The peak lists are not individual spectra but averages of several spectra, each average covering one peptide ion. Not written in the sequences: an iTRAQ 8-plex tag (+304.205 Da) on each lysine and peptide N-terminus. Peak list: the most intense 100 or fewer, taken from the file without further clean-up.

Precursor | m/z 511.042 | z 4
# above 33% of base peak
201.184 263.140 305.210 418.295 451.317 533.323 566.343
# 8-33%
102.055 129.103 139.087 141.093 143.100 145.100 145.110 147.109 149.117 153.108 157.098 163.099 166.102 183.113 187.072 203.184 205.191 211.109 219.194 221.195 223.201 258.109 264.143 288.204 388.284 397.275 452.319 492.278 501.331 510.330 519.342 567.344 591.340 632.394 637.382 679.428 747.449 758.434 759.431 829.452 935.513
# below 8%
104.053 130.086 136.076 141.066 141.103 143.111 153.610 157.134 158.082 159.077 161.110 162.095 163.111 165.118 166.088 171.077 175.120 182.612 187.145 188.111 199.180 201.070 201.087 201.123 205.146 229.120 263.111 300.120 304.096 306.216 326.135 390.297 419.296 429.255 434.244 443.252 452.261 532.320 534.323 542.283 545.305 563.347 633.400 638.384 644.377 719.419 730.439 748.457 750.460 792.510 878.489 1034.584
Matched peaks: 451.317 -> y1 | 566.343 -> y2 | 637.382 -> y3 | 750.460 -> y4 | 418.295 -> b1 | 519.342 -> b2 | 747.449 -> b4 | 878.489 -> b5 | 935.513 -> b6 | 1034.584 -> b7 | 545.305 -> y8-NH3 2+ | 501.331 -> b2-H2O | 390.297 -> a1 | 258.109 -> int. GEA | 304.096 -> int. N(+0.98)MG | 102.055 -> immonium E | 104.053 -> immonium M | 305.210 -> intact tag | 306.216 -> intact tag iso1 | 419.296 -> b1 iso1 | 452.319 -> y1 iso1 | 567.344 -> y2 iso1 | 638.384 -> y3 iso1 | 748.457 -> b4 iso1
Best hit: ITLN(+0.98)MGVGEAIADK
Probability: 0.99
Mods: deamidation on N4
Elemental formula: C75[13C]14H153N21[15N]2O28S
Theoretical neutral mass: 2040.1387 Da
Intensity explained: 28%
Bonds covered: 10 of 13
Organism: Escherichia coli
Stretches of unproven order: L3-N4, G8-A10

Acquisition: Taxonomy: Escherichia coli. The method of fragmentation was HCD.